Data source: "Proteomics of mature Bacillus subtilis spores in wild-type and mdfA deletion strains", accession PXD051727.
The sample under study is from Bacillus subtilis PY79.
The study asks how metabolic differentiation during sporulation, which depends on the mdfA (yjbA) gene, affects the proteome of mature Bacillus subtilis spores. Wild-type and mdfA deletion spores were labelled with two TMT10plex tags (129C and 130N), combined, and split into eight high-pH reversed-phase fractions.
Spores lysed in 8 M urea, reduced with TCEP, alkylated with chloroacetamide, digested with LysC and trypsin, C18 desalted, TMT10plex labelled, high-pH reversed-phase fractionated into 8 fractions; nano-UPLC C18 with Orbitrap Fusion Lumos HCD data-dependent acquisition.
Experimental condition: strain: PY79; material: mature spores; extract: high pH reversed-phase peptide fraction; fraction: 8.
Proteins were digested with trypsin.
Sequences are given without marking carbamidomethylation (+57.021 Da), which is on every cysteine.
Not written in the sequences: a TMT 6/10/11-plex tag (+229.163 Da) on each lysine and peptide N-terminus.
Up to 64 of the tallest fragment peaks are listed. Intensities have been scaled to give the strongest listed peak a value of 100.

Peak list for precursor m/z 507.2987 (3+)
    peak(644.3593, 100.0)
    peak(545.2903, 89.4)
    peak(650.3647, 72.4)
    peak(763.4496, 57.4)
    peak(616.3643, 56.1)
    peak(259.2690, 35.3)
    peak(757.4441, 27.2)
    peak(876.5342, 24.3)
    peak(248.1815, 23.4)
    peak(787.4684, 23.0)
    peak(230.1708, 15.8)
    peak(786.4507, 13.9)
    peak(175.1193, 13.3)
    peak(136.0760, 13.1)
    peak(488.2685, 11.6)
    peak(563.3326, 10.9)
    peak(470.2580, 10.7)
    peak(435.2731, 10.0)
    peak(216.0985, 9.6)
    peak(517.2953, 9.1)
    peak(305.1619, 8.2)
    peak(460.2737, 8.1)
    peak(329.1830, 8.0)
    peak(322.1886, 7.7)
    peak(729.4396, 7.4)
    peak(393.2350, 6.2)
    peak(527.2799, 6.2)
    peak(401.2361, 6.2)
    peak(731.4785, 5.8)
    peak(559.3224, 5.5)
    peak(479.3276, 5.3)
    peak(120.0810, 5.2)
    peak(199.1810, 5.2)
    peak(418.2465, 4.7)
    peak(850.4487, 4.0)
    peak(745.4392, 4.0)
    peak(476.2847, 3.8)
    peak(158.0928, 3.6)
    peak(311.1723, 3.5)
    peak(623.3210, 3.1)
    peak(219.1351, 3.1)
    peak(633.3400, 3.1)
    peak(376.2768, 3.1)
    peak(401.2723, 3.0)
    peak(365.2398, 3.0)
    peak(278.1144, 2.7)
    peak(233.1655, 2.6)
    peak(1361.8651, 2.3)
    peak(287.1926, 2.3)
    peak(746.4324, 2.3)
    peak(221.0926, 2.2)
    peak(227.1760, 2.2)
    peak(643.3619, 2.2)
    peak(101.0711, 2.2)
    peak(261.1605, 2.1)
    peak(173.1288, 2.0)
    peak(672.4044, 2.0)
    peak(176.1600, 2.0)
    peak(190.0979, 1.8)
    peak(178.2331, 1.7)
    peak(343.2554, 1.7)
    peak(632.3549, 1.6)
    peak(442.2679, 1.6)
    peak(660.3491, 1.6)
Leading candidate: GNSGVILSQLFR
P(correct): 99%
Elemental formula: C65[13C]4H115N18[15N]O19
Calculated monoisotopic mass: 1518.8721 Da
Error: +1.4 ppm
Matched intensity: 76%
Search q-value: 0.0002
Protein match: Protein YloV (yloV, O34751)
Location: 82-93
Neutral mass: 1518.874 Da
Peak annotations: 175.1193 [y1+ +R], 322.1886 [y2+ +F], 435.2731 [y3+ +L], 563.3326 [y4+ +Q], 650.3647 [y5+ +S], 763.4496 [y6+ +L], 876.5342 [y7+ +I], 287.1926 [b1+ +G], 401.2361 [b2+ +N], 488.2685 [b3+ +S], 545.2903 [b4+ +G], 644.3593 [b5+ +V], 757.4441 [b6+ +I], 158.0928 [y1-NH3+], 305.1619 [y2-NH3+], 418.2465 [y3-NH3+], 632.3549 [y5-H2O+], 633.3400 [y5-NH3+], 745.4392 [y6-H2O+], 470.2580 [b3-H2O+], 527.2799 [b4-H2O+], 460.2737 [a3+], 517.2953 [a4+], 616.3643 [a5+], 199.1810 [int. IL-CO], 216.0985 [int. SQ], 227.1760 [int. IL], 233.1655 [int. LF-CO], 261.1605 [int. LF], 311.1723 [int. LSQ-H2O], 329.1830 [int. LSQ], 442.2679 [int. ILSQ], 101.0711 [imm(Q)], 120.0810 [imm(F)], 230.1708 [intact tag]